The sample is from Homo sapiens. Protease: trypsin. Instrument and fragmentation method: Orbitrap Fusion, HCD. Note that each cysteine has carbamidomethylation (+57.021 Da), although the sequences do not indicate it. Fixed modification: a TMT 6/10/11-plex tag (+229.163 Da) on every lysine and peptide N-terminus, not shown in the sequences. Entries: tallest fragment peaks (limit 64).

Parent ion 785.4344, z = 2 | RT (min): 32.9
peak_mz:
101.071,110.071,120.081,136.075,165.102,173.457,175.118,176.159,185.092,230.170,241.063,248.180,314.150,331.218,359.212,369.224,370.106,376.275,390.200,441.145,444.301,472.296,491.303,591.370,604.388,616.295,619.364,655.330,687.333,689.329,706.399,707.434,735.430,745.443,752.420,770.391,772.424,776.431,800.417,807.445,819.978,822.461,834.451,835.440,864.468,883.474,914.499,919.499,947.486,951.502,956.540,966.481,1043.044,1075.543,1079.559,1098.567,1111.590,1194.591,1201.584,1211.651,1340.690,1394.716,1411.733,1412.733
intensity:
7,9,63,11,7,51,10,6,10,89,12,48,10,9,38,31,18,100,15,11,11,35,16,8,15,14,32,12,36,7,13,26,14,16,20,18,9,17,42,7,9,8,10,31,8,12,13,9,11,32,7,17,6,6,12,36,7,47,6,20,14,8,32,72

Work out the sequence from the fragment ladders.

Precursor: m/z 785.4344; charge: 2+; neutral mass: 1568.854 Da.

Reading the y ions from the C-terminus, with water plus a proton (19.018) as the start:
y1 376.275: +357.257 = K(+229.16)
y2 491.303: +115.028 = D
y3 604.388: +113.085 = L/I
y4 735.430: +131.042 = M
y5 864.468: +129.038 = E
y6 951.502: +87.034 = S
y7 1098.567: +147.065 = F
y8 1211.651: +113.084 = L/I
Between the last y ion and the whole peptide (MH+): 358.21 = E with the terminal +229.16

Starting from a proton (1.007), the b series reads from the N-terminus:
b1 359.212: +358.205 = E with the terminal +229.16
b2 472.296: +113.084 = L/I
b3 619.364: +147.068 = F
b4 706.399: +87.035 = S
b5 835.440: +129.041 = E
b6 966.481: +131.041 = M
b7 1079.559: +113.078 = L/I
b8 1194.591: +115.032 = D
Remainder from the last b ion to MH+ minus water: 357.26 = K(+229.16)

The peptide comes out as ELFSEMLDK, calculated mass 1568.853 Da. The masses do not tell L from I, so that choice is not read from the ladders.

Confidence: 99%
Fragment ions: 376.275 y(1) | 230.170 whole tag | 120.081 Imm-F | 1194.591 b(8) | 359.212 b(1) | 1098.567 y(7) | 472.296 b(2) | 619.364 b(3) | 951.502 y(6) | 835.440 b(5) | 1211.651 y(8) | 966.481 b(6) | 776.431 parent-H2O++ | 491.303 y(2) | 604.388 y(3) | 735.430 y(4) | 706.399 b(4) | 1079.559 b(7) | 444.301 a(2) | 331.218 a(1) | 591.370 a(3) | 864.468 y(5) | 807.445 a(5)